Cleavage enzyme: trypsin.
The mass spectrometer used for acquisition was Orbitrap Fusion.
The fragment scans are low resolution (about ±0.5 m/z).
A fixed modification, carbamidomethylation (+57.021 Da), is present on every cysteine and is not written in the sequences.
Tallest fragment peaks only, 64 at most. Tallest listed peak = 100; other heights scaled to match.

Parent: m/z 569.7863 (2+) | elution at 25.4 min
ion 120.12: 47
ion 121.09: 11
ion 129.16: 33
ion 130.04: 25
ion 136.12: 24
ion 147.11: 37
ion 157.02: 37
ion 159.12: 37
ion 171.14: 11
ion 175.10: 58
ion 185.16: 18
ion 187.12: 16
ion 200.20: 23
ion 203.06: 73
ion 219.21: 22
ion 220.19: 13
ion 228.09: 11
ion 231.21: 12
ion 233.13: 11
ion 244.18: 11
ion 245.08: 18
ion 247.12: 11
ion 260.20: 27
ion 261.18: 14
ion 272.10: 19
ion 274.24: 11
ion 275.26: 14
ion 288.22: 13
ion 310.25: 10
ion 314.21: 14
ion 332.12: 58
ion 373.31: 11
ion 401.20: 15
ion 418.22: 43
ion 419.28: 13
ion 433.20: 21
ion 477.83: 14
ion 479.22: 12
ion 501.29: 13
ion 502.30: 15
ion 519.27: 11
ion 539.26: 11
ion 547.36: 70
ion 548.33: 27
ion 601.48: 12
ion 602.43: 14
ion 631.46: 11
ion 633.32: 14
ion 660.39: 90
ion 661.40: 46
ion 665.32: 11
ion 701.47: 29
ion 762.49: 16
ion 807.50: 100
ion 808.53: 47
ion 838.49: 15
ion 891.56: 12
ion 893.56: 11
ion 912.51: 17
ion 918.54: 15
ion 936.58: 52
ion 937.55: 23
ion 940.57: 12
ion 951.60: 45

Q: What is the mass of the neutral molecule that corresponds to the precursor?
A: 1137.558 Da [(m/z − 1.00728) × 2].

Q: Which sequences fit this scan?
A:
1) SDEFLESAIK (prob. 0.99)

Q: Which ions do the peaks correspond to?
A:
- imm. F, 120.12
- y1-H2O+, 129.16
- y1+, 147.11
- a2+, 175.10
- b2-H2O+, 185.16
- b2+, 203.06
- y2+, 260.20
- y5++, 274.24
- y3-NH3+ or b3-H2O+, 314.21
- b3+, 332.12
- y4-NH3+, 401.20
- y4+, 418.22
- y4+ M+1, 419.28
- b4+, 479.22
- y5+, 547.36
- y5+ M+1, 548.33
- y6+, 660.39
- y6+ M+1, 661.40
- y7+, 807.50
- y7+ M+1, 808.53
- y8-H2O+, 918.54
- y8+, 936.58
- y8+ M+1, 937.55

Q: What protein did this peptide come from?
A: tRNA (guanine(37)-N(1))-methyltransferase (Nmar_0294, A9A406), residues 202 to 211.

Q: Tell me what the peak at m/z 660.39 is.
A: m/z 660.39 = y6+; the last 6 residues (LESAIK), charge 1+.

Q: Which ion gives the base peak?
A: Peak m/z 807.50 -> y7+: the last 7 residues (FLESAIK), charge 1+.